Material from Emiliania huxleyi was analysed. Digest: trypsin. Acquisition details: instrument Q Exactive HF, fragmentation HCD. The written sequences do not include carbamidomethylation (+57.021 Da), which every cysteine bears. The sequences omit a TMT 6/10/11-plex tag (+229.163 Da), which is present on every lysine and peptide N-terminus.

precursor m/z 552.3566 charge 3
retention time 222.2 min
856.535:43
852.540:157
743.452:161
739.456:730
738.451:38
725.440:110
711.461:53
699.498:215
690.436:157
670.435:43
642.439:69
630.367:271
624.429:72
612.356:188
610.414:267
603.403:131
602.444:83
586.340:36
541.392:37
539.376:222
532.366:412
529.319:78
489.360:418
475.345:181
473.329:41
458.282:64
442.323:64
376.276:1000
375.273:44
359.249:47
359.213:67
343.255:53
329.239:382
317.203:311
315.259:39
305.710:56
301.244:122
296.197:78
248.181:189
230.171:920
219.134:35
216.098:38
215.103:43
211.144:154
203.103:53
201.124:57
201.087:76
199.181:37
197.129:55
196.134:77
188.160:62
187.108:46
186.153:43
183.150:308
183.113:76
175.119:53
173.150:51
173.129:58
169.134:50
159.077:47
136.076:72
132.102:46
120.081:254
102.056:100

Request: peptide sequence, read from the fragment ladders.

For precursor m/z 552.3566 and charge 3+: neutral mass 1654.048 Da.

y fragments, read from the C-terminus, starting with one water and one proton (19.018):
y1 376.276: +357.258 = K(+229.16)
y2 475.345: +99.069 = V
y3 532.366: +57.021 = G
y4 603.403: +71.037 = A
y5 690.436: +87.033 = S
Between the last y ion and the whole peptide (MH+): 964.62 = residues left unassigned

b series from the N-terminal end, starting value H+ (1.007):
b1 329.239: +328.232 = V with the terminal +229.16
b3 539.376: +210.137 = possibly L/I + P
b4 610.414: +71.038 = A
b5 739.456: +129.042 = E
b6 852.540: +113.084 = L/I

b 852.540 plus y 690.436 differs from the neutral mass plus two protons by 113.09 = L/I

That gives V<gap 210.137>AELLSAGVK; these steps do not settle the rest. Mass does not tell L from I, so L stands for either.

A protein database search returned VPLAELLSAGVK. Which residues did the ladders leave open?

210.137 = PL (calculated 210.137)
Peptide mass: 1654.043 Da (calculated).

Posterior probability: 0.99
Peak identities: y1 (376.28), y2 (475.35), y3 (532.37), y4 (603.40), y5 (690.44), b1 (329.24), b3 (539.38), b4 (610.41), b5 (739.46), b6 (852.54), y1-NH3 (359.25), a1 (301.24), a5 (711.46), internal SAG (216.10), E immonium (102.06), intact tag (230.17)